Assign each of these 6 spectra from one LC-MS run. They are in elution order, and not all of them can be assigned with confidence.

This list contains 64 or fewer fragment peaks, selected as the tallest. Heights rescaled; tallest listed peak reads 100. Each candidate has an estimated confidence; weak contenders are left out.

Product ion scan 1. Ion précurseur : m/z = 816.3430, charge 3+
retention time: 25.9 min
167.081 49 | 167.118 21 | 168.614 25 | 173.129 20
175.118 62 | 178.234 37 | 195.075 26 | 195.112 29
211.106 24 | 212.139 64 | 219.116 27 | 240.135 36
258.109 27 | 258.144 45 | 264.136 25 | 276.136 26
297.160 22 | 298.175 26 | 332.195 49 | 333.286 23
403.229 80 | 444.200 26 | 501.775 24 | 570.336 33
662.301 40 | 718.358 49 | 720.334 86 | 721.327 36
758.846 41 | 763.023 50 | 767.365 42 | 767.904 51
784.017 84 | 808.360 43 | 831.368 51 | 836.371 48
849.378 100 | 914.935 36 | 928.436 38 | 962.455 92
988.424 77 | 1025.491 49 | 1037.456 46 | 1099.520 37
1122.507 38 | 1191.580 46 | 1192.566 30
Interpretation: KM[+15.9949]VSSEGSTES[+79.9663]EHLEGMEAGQK (unlikely, 35%); or KM[+15.9949]VSSEGS[+79.9663]TESEHLEGMEAGQK (unlikely, 25%); or KM[+15.9949]VSSEGST[+79.9663]ESEHLEGMEAGQK (unlikely, 20%); or KM[+15.9949]VSS[+79.9663]EGSTESEHLEGMEAGQK (unlikely, 5%)
Localization is not certain.
Peak assignments (best match):
167.081 49 ? | 167.118 21 ? | 168.614 25 ? | 173.129 20 ?
175.118 62 ? | 178.234 37 ? | 195.075 26 ? | 195.112 29 ?
211.106 24 ? | 212.139 64 b2-CH4SO | 219.116 27 ? | 240.135 36 ?
258.109 27 int EAG | 258.144 45 y2-NH3 | 264.136 25 ? | 276.136 26 b2
297.160 22 ? | 298.175 26 ? | 332.195 49 y3 | 333.286 23 ?
403.229 80 y4 | 444.200 26 ? | 501.775 24 ? | 570.336 33 ?
662.301 40 ? | 718.358 49 ? | 720.334 86 y7 | 721.327 36 ?
758.846 41 ? | 763.023 50 ? | 767.365 42 ? | 767.904 51 ?
784.017 84 ? | 808.360 43 ? | 831.368 51 y8-H2O | 836.371 48 y16-H3PO4^2
849.378 100 y8 | 914.935 36 ? | 928.436 38 ? | 962.455 92 y9
988.424 77 ? | 1025.491 49 ? | 1037.456 46 y20-H3PO4^2 | 1099.520 37 y10
1122.507 38 ? | 1191.580 46 ? | 1192.566 30 ?

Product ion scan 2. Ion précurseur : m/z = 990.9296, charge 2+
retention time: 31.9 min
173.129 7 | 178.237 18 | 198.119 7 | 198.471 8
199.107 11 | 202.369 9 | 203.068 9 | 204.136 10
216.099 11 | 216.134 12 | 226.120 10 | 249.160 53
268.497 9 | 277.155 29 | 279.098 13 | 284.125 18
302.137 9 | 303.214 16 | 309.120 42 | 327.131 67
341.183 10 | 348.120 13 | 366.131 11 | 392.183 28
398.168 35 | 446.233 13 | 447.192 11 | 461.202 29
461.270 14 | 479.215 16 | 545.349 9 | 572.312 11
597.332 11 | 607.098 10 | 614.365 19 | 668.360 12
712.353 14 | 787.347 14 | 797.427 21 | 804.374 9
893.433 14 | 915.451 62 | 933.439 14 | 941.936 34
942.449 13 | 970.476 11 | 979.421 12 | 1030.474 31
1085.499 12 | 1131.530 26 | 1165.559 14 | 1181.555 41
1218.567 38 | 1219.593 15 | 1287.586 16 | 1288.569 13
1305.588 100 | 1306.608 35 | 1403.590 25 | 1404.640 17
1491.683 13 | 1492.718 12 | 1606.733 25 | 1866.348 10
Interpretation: LYDSVSSTDGEDS[+79.9663]LERK (confident, 99%)
Cleavages seen: 6 of 16
Peak assignments:
173.129 7 ? | 178.237 18 ? | 198.119 7 ? | 198.471 8 ?
199.107 11 ? | 202.369 9 ? | 203.068 9 int DS | 204.136 10 ?
216.099 11 ? | 216.134 12 ? | 226.120 10 ? | 249.160 53 a2
268.497 9 ? | 277.155 29 b2 | 279.098 13 int YD | 284.125 18 int DSV-H2O
302.137 9 int DSV | 303.214 16 y2 | 309.120 42 ? | 327.131 67 ?
341.183 10 ? | 348.120 13 int YDS-H2O | 366.131 11 int YDS | 392.183 28 b3
398.168 35 ? | 446.233 13 ? | 447.192 11 ? | 461.202 29 b4-H2O
461.270 14 ? | 479.215 16 b4 | 545.349 9 y4 | 572.312 11 ?
597.332 11 ? | 607.098 10 ? | 614.365 19 y5-H3PO4 | 668.360 12 ?
712.353 14 ? | 787.347 14 ? | 797.427 21 ? | 804.374 9 ?
893.433 14 ? | 915.451 62 y8-H3PO4 | 933.439 14 ? | 941.936 34 parent-H3PO4^2
942.449 13 ? | 970.476 11 ? | 979.421 12 ? | 1030.474 31 y9-H3PO4
1085.499 12 ? | 1131.530 26 y10-H3PO4 | 1165.559 14 ? | 1181.555 41 ?
1218.567 38 y11-H3PO4 | 1219.593 15 ? | 1287.586 16 ? | 1288.569 13 ?
1305.588 100 y12-H3PO4 | 1306.608 35 ? | 1403.590 25 y12 | 1404.640 17 ?
1491.683 13 y14-H3PO4 | 1492.718 12 ? | 1606.733 25 y15-H3PO4 | 1866.348 10 ?

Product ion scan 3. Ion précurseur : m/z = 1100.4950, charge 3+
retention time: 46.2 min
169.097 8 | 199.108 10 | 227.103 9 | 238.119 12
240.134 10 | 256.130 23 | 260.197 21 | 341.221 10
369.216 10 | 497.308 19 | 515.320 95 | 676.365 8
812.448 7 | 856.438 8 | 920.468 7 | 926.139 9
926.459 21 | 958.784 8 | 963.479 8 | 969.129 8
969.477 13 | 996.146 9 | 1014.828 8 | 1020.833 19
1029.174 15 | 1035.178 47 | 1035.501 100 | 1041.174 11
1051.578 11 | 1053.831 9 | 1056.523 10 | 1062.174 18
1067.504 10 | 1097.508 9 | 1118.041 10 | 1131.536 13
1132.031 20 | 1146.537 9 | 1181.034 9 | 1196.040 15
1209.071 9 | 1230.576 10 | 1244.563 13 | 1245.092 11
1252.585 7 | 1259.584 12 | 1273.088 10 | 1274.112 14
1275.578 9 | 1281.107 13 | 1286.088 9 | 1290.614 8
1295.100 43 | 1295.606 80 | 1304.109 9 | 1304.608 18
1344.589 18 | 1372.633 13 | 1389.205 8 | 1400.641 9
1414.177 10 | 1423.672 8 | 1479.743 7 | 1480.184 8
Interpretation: T[+79.9663]PEPLSRTGSQEGTS[+79.9663]MEGSRPAAPAEPGTLK (unlikely, 15%); or T[+79.9663]PEPLS[+79.9663]RTGSQEGTSMEGSRPAAPAEPGTLK (unlikely, 5%); or TPEPLS[+79.9663]RTGSQEGTS[+79.9663]MEGSRPAAPAEPGTLK (unlikely, 5%); or T[+79.9663]PEPLSRTGS[+79.9663]QEGTSMEGSRPAAPAEPGTLK (unlikely, 5%)
Localization is not certain.
Peak assignments (best match):
169.097 8 ? | 199.108 10 ? | 227.103 9 ? | 238.119 12 ?
240.134 10 ? | 256.130 23 ? | 260.197 21 y2 | 341.221 10 ?
369.216 10 ? | 497.308 19 y5-H2O | 515.320 95 y5 | 676.365 8 y14^2
812.448 7 y8 | 856.438 8 ? | 920.468 7 ? | 926.139 9 ?
926.459 21 ? | 958.784 8 ? | 963.479 8 ? | 969.129 8 ?
969.477 13 ? | 996.146 9 ? | 1014.828 8 ? | 1020.833 19 ?
1029.174 15 ? | 1035.178 47 ? | 1035.501 100 ? | 1041.174 11 ?
1051.578 11 y11 | 1053.831 9 ? | 1056.523 10 ? | 1062.174 18 ?
1067.504 10 ? | 1097.508 9 y21^2 | 1118.041 10 ? | 1131.536 13 ?
1132.031 20 ? | 1146.537 9 ? | 1181.034 9 ? | 1196.040 15 ?
1209.071 9 ? | 1230.576 10 ? | 1244.563 13 ? | 1245.092 11 ?
1252.585 7 ? | 1259.584 12 ? | 1273.088 10 ? | 1274.112 14 ?
1275.578 9 ? | 1281.107 13 ? | 1286.088 9 ? | 1290.614 8 ?
1295.100 43 ? | 1295.606 80 ? | 1304.109 9 ? | 1304.608 18 ?
1344.589 18 ? | 1372.633 13 ? | 1389.205 8 ? | 1400.641 9 ?
1414.177 10 ? | 1423.672 8 b14-H3PO4 | 1479.743 7 ? | 1480.184 8 ?

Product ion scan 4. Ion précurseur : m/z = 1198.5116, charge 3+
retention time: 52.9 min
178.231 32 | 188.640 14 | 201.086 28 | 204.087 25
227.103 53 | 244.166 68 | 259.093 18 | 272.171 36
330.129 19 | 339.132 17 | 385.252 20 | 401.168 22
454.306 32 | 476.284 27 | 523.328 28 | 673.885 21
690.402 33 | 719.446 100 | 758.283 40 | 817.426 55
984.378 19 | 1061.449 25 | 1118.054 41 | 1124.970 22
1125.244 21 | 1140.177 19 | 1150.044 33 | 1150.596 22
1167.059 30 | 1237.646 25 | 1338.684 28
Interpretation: AEEAASASADGDPSGEEEEPEVTSSDTGAPVS[+79.9663]PLPK (probable, 90%)
Cleavages seen: 6 of 35
Peak assignments:
178.231 32 ? | 188.640 14 ? | 201.086 28 b2 | 204.087 25 ?
227.103 53 int EP | 244.166 68 y2 | 259.093 18 int EE | 272.171 36 ?
330.129 19 b3 | 339.132 17 ? | 385.252 20 ? | 401.168 22 b4
454.306 32 y4 | 476.284 27 ? | 523.328 28 y5-H3PO4 | 673.885 21 ?
690.402 33 ? | 719.446 100 y7-H3PO4 | 758.283 40 ? | 817.426 55 y7
984.378 19 ? | 1061.449 25 ? | 1118.054 41 ? | 1124.970 22 ?
1125.244 21 ? | 1140.177 19 ? | 1150.044 33 ? | 1150.596 22 y12-H3PO4
1167.059 30 ? | 1237.646 25 y13-H3PO4 | 1338.684 28 y14-H3PO4

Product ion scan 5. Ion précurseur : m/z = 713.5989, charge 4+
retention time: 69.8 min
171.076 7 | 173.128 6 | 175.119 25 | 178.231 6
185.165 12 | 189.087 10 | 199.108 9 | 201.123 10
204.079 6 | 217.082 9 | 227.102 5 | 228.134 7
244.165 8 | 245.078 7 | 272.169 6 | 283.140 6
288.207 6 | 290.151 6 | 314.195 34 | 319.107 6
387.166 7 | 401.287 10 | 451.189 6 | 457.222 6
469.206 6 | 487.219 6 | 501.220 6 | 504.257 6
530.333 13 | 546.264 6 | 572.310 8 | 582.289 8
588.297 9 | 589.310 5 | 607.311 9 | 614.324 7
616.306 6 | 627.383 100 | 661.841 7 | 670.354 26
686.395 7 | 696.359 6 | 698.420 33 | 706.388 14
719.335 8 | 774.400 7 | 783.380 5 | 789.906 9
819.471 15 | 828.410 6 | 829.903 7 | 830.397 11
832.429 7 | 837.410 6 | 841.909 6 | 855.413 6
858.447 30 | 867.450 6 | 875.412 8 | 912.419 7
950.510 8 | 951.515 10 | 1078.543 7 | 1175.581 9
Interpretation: IVEHQVLMKTVC[+57.0215]GT[+79.9663]PGYC[+57.0215]APEILR (likely, 70%); or IVEHQVLMKT[+79.9663]VC[+57.0215]GTPGYC[+57.0215]APEILR (unlikely, 30%)
Localization is not certain.
Peak assignments (best match):
171.076 7 ? | 173.128 6 int TV-CO | 175.119 25 y1 | 178.231 6 ?
185.165 12 a2 | 189.087 10 ? | 199.108 9 int PE-CO | 201.123 10 int TV
204.079 6 ? | 217.082 9 ? | 227.102 5 int PE | 228.134 7 int QV
244.165 8 ? | 245.078 7 ? | 272.169 6 ? | 283.140 6 ?
288.207 6 y2 | 290.151 6 ? | 314.195 34 y5^2 | 319.107 6 ?
387.166 7 ? | 401.287 10 y3 | 451.189 6 ? | 457.222 6 ?
469.206 6 ? | 487.219 6 ? | 501.220 6 ? | 504.257 6 ?
530.333 13 y4 | 546.264 6 ? | 572.310 8 ? | 582.289 8 ?
588.297 9 y10^2 | 589.310 5 b5-H2O | 607.311 9 b5 | 614.324 7 ?
616.306 6 ? | 627.383 100 y5 | 661.841 7 ? | 670.354 26 ?
686.395 7 ? | 696.359 6 ? | 698.420 33 y6 | 706.388 14 b6
719.335 8 ? | 774.400 7 ? | 783.380 5 ? | 789.906 9 b14-H3PO4^2
819.471 15 b7 | 828.410 6 ? | 829.903 7 b14-H2O^2 | 830.397 11 b14-NH3^2
832.429 7 ? | 837.410 6 y21^3 | 841.909 6 ? | 855.413 6 b22^3
858.447 30 y7 | 867.450 6 ? | 875.412 8 ? | 912.419 7 ?
950.510 8 b8 | 951.515 10 ? | 1078.543 7 y9 | 1175.581 9 y10

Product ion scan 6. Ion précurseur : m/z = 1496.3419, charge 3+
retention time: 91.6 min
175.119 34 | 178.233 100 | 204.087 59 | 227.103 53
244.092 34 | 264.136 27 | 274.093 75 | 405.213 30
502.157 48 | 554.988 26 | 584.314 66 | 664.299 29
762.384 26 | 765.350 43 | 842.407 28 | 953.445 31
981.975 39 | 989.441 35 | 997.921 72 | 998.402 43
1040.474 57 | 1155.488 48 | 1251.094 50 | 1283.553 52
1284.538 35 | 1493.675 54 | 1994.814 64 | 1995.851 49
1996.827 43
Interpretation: EIAS[+79.9663]PSSPVKVEVTITDQALESMPEDC[+57.0215]PIQDSSTTMQTER (possible, 40%); or EIASPSS[+79.9663]PVKVEVTITDQALESMPEDC[+57.0215]PIQDSSTTMQTER (unlikely, 35%); or EIASPS[+79.9663]SPVKVEVTITDQALESMPEDC[+57.0215]PIQDSSTTMQTER (unlikely, 10%)
Localization is not certain.
Peak assignments (best match):
175.119 34 y1 | 178.233 100 ? | 204.087 59 ? | 227.103 53 ?
244.092 34 ? | 264.136 27 ? | 274.093 75 ? | 405.213 30 y3
502.157 48 int PEDC[+57.0215] | 554.988 26 ? | 584.314 66 ? | 664.299 29 y5
762.384 26 ? | 765.350 43 y6 | 842.407 28 ? | 953.445 31 y8
981.975 39 ? | 989.441 35 ? | 997.921 72 y17^2 | 998.402 43 ?
1040.474 57 y9 | 1155.488 48 y10 | 1251.094 50 ? | 1283.553 52 y11
1284.538 35 ? | 1493.675 54 y13 | 1994.814 64 y17 | 1995.851 49 ?
1996.827 43 ?

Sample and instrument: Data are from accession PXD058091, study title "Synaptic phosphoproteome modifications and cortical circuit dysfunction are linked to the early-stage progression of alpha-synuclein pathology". The sample was taken from Mus musculus. Recorded for this sample: strain: C57; material: sensorimotor cortex homogenate; treatment: alpha-synuclein preformed fibrils; time: 3 months post-injection; extract: phosphopeptide enrichment (PolyMAC). The digest was prepared with trypsin. Fragment spectra were generated by HCD and measured on Orbitrap Fusion Lumos.